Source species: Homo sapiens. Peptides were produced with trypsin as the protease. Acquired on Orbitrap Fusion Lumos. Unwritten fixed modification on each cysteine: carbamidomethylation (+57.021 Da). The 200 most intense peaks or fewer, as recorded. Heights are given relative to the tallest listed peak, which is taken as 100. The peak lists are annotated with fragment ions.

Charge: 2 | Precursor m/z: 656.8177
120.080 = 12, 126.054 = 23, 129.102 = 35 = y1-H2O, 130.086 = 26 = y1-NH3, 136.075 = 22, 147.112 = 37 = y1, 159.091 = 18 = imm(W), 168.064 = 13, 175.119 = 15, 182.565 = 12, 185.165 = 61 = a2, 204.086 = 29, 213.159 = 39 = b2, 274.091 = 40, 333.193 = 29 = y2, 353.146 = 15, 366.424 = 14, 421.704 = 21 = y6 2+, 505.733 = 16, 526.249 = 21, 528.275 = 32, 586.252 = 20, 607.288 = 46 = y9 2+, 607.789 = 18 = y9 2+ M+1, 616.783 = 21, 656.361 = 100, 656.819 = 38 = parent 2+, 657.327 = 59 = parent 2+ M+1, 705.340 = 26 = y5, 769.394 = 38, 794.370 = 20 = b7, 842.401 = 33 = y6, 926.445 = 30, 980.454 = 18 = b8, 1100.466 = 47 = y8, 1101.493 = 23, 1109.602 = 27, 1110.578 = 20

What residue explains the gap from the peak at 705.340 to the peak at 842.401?
Observed difference: 137.061. Matching residue: histidine (H). Residue mass: 137.059.

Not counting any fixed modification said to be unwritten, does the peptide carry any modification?
No.

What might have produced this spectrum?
{"VLEEHGEWWK": "99%"}

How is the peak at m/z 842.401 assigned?
That's y6 at m/z 842.401, in other words the last 6 residues (HGEWWK), charge 1+.

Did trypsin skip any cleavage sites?
Count: 0.

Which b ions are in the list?
b2, b7 and b8.

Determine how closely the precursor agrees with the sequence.
That is an error of -3.0 ppm, since the calculated m/z is 656.8197.